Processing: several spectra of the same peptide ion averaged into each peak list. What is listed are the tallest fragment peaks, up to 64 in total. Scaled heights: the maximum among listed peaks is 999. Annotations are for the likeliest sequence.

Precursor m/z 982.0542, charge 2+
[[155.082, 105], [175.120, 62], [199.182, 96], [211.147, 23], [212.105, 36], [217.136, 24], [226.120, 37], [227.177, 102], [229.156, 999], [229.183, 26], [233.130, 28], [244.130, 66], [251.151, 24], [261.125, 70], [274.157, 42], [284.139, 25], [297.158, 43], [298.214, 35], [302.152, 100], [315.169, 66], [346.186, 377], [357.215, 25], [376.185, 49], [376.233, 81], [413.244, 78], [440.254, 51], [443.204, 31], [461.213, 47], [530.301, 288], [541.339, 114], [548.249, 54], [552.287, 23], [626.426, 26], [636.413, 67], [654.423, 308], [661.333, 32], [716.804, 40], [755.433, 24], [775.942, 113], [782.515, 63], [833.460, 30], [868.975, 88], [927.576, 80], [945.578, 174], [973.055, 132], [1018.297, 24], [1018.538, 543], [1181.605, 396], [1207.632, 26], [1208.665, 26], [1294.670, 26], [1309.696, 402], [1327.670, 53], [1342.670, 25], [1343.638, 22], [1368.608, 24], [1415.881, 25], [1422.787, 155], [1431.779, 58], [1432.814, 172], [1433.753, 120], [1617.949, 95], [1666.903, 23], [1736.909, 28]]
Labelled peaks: y_1 175.12 | y_3 346.19 | y_4 461.21 | y_5 548.25 | y_6 661.33 | y_9 1018.54 | y_10 1181.61 | y_11 1309.70 | y_12 1422.79 | y_13++ 775.94 | y_14++ 833.46 | y_15++ 868.98 | b_2 227.18 | b_3 298.21 | b_4 413.24 | b_5 541.34 | b_6 654.42 | b_7 782.52 | b_8 945.58 | b_12 1415.88 | b_14 1617.95 | y_4-H2O 443.20 | b_6-H2O 636.41 | b_8-H2O 927.58 | a_2 199.18 | a_6 626.43 | parent-H2O++ 973.06 | int(YP-CO) 233.13 | int(DK) 244.13 | int(YP) 261.13 | int(ADK) 315.17 | int(DKI) 357.22
Putative IDs:
1. IIADKIKYPFLLSN(deam)GNR: very strong
Modifications: deamidation on N14; Chemical formula: C91H147N23O25; Monoisotopic mass: 1962.0938 Da; Protein match: Aminopeptidase N (pepN, P04825); Position in protein: 145-161; Species: Escherichia coli; Order taken from the database: P9-L11, G15-N16

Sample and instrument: Species: Escherichia coli. Fragmentation was carried out by HCD.